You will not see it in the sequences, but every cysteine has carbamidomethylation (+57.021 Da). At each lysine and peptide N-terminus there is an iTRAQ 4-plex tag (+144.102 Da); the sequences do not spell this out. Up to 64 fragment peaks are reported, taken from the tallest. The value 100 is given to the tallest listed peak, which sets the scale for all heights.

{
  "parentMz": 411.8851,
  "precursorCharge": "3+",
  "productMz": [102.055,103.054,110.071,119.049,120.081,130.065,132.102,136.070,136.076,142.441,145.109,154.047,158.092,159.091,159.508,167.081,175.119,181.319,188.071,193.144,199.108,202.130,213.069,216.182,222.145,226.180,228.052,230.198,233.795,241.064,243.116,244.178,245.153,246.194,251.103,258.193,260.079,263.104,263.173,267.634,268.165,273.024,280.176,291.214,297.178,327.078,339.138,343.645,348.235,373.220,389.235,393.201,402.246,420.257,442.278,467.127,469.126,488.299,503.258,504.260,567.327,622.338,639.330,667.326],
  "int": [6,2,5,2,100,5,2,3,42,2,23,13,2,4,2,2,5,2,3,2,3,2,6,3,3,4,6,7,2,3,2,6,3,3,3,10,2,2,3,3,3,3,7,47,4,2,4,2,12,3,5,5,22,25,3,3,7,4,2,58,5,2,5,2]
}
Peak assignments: 291.21 [y1], 420.26 [y2], 567.33 [y3], 258.19 [b1], 389.24 [b2], 504.26 [b3], 667.33 [b4], 402.25 [y2-H2O], 230.20 [a1], 639.33 [a4], 102.06 [immonium E], 120.08 [immonium F], 136.08 [immonium Y], 145.11 [tag ion]
Candidate: IMDYFEK, probability 0.99
Formula: C52[13C]6H88N10[15N]2O15S | Monoisotopic mass: 1232.6355 Da | Protein's organism: Mus musculus | Neutral mass: 1232.633 Da | Order not shown by the fragments: none

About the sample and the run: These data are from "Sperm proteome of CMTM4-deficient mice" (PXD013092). Species of origin: Mus musculus. Proteins were cut into peptides with trypsin. These spectra were measured on Q Exactive.